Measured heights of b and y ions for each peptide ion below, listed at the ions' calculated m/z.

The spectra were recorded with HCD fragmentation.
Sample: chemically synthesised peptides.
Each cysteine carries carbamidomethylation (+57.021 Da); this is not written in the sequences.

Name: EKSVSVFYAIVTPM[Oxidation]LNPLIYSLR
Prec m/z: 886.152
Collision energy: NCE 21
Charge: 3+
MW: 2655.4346
'666.8708': 100 [y11++]; '1332.7344': 34 [y11]; '717.3947': 28 [y12++]; '861.5193': 24 [y7]; '1324.7147': 19 [b12]; '662.8610': 14 [b12++]; '538.2984': 11 [y4]; '1124.5986': 11 [b10]
'975.5622': 10 [y8]; '1223.6670': 9 [b11]; '1011.5146': 9 [b9]; '612.3372': 9 [b11++]; '1433.7821': 8 [y12]; '562.8030': 7 [b10++]; '431.2633': 6 [y7++]; '823.4709': 5 [y14++]
'898.4686': 5 [b16++]; '506.2609': 5 [b9++]; '375.2350': 4 [y3]; '766.9289': 4 [y13++]; '1088.6462': 4 [y9]; '940.4775': 4 [b8]; '630.3457': 4 [b6]; '651.3824': 3 [y5]
'858.9895': 3 [y15++]; '784.9051': 3 [b14++]; '841.4471': 3 [b15++]; '777.4141': 3 [b7]; '488.2847': 2 [y8++]; '1532.8505': 2 [y13]; '1060.0790': 2 [b19++]; '1003.5370': 2 [b18++]
'444.2453': 2 [b4]; '1014.0554': 1 [y17++]; '1235.6816': 1 [y10]; '175.1190': 1 [y1]; '618.3445': 1 [y10++]; '1141.6107': 1 [b20++]; '288.2030': 1 [y2]; '1795.9299': 1 [b16]
'470.7424': 1 [b8++]; '711.3874': 1 [b13++]; '258.1448': 1 [b2]; '531.2773': 1 [b5]

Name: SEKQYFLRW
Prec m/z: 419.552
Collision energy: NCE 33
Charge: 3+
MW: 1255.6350
'474.2823': 100 [y3]; '621.3508': 50 [y4]; '361.1983': 26 [y2]; '473.2354': 26 [b4]; '784.4141': 19 [y5]; '205.0972': 13 [y1]; '912.4727': 10 [y6]; '636.2988': 10 [b5]
'345.1768': 9 [b3]; '217.0819': 9 [b2]; '520.7874': 5 [y7++]; '896.4512': 3 [b7]; '311.1790': 2 [y4++]; '237.1214': 1 [b4++]; '237.6448': 1 [y3++]; '585.3087': 1 [y8++]
'318.6530': 1 [b5++]

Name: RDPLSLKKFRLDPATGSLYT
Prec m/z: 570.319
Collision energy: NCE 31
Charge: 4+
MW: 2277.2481
'628.3548': 100 [b17+++]; '120.0655': 74 [y1]; '490.6244': 69 [b12+++]; '666.0494': 55 [b18+++]; '283.1288': 38 [y2]; '735.4330': 32 [b12++]; '599.6683': 30 [y16+++]; '599.3441': 28 [b16+++]
'942.0285': 26 [b17++]; '998.5706': 19 [b18++]; '272.1353': 18 [b2]; '580.3369': 13 [b15+++]; '720.4039': 13 [b19+++]; '546.6544': 11 [b14+++]; '682.3882': 9 [b6]; '898.9989': 7 [y16++]
'819.4779': 6 [b14++]; '898.5125': 6 [b16++]; '569.3042': 6 [b5]; '810.4832': 3 [b7]; '469.7927': 3 [b8++]; '482.2722': 2 [b4]; '522.9753': 2 [b13+++]; '369.1881': 2 [b3]
'870.0018': 2 [b15++]; '621.3775': 1 [b10++]; '543.3269': 1 [b9++]; '570.6577': 1 [y15+++]; '405.7452': 1 [b7++]; '783.9594': 1 [b13++]; '637.3630': 1 [y17+++]; '285.1557': 1 [b5++]

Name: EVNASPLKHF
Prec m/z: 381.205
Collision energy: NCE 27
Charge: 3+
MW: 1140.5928
'641.3770': 100 [y5]; '321.1921': 97 [y5++]; '457.2481': 76 [y8++]; '364.7081': 63 [y6++]; '303.1452': 48 [y2]; '728.4090': 44 [y6]; '166.0863': 38 [y1]; '400.2267': 30 [y7++]
'431.2401': 16 [y3]; '544.3242': 14 [y4]; '799.4461': 6 [y7]; '506.7823': 4 [y9++]; '229.1183': 4 [b2]; '414.1983': 1 [b4]; '343.1612': 1 [b3]

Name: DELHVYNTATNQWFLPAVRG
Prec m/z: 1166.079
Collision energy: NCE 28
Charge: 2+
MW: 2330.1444
'499.2987': 100 [y5]; '495.2198': 88 [b4]; '594.2882': 87 [b5]; '987.5027': 30 [y17++]; '612.3828': 29 [y6]; '757.3515': 28 [b6]; '759.4512': 18 [y7]; '1044.0447': 13 [y18++]
'945.5305': 12 [y8]; '871.3945': 12 [b7]; '1288.6797': 10 [y11]; '1359.7168': 10 [y12]; '1187.6320': 9 [y10]; '972.4421': 9 [b8]; '232.1404': 9 [y2]; '1073.5891': 8 [y9]
'1043.4792': 7 [b9]; '1128.5635': 6 [b19++]; '1144.5270': 6 [b10]; '1108.5660': 5 [y19++]; '402.2459': 4 [y4]; '331.2088': 4 [y3]; '245.0768': 4 [b2]; '1460.7645': 4 [y13]
'1386.6284': 3 [b12]; '1258.5698': 3 [b11]; '1574.8074': 2 [y14]; '358.1609': 1 [b3]